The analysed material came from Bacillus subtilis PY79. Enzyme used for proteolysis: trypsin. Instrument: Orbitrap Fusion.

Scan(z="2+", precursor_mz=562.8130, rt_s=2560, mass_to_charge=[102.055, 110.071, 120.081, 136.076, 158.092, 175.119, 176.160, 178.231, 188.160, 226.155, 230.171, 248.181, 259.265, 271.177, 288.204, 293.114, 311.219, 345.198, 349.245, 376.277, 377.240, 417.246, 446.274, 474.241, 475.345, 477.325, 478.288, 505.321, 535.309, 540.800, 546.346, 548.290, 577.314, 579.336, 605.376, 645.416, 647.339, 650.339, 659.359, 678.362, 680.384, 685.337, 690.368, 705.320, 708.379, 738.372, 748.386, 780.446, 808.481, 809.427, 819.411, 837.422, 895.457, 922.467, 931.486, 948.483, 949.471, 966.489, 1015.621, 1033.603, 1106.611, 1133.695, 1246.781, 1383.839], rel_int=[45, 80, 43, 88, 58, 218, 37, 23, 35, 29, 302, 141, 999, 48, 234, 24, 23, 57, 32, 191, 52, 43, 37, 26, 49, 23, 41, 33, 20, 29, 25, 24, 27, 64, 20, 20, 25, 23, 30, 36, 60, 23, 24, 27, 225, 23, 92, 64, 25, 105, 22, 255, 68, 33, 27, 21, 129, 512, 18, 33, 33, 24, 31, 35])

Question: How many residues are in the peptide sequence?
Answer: 7 amino acid residues.

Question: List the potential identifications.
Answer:
1) [TMT6plex]-FTTEELR - 0.99

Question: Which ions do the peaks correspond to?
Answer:
intact tag: 230.17
b5: 837.42
y2: 288.20
b4: 708.38
y1: 175.12
a5: 809.43
y6: 748.39
b3: 579.34
a4: 680.38
y1-NH3: 158.09
b1: 377.24
y2-NH3: 271.18
immonium E: 102.06
immonium F: 120.08
y3: 417.25
b2: 478.29
a1: 349.25
y5: 647.34
b4-H2O: 690.37
b5-H2O: 819.41

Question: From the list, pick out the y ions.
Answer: y1, y2, y3, y5 and y6.

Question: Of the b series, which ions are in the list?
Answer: b1, b2, b3, b4 and b5.